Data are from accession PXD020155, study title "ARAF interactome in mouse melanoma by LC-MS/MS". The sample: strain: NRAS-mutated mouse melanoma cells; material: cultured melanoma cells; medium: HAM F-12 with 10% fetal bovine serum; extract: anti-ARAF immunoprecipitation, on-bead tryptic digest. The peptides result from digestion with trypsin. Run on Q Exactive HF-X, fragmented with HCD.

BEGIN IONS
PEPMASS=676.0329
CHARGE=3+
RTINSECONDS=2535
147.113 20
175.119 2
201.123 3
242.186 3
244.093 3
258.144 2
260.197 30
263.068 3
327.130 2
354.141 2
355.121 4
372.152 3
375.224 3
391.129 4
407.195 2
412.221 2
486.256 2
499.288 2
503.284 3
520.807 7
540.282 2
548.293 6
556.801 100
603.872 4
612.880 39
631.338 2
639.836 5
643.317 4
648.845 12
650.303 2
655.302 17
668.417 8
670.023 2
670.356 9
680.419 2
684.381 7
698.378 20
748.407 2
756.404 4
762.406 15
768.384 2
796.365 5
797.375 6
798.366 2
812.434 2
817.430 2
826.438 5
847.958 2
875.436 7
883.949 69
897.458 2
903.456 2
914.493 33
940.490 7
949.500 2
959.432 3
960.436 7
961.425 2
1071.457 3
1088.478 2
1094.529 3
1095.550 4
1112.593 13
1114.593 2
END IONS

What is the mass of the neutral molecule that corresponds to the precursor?
2025.077 Da, found by subtracting 1.00728 from the m/z and multiplying the difference by 3.

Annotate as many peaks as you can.
147.11 → y1+
242.19 → y2-H2O+
244.09 → QD internal
260.20 → y2+
327.13 → NDP internal
372.15 → QQD internal
375.22 → y3+
412.22 → PSVQ internal
486.26 → y4-NH3+
499.29 → b8++
503.28 → y4+
548.29 → b9-NH3++
556.80 → b9++
631.34 → y5+
639.84 → b11-H2O++
648.85 → b11++
655.30 → PSVQQD internal
670.02 → precursor-H2O+++
670.36 → precursor-NH3+++
680.42 → b6-NH3+
698.38 → b12++
762.41 → b13++
826.44 → b14++
875.44 → b15-NH3++
883.95 → b15++
914.49 → y8+
940.49 → b16++
1112.59 → b9+

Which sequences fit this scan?
RLIGRTWNDPSVQQDIK
How sure: confident, 99%

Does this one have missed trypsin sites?
2 (after R1 and R5).

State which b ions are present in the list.
b8, b9, b11, b12, b13, b14, b15 and b16.

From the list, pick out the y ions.
y1, y2, y3, y4, y5 and y8.

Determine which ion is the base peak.
m/z 556.801 corresponds to b9++, i.e. the first 9 residues (RLIGRTWND), charge 2+.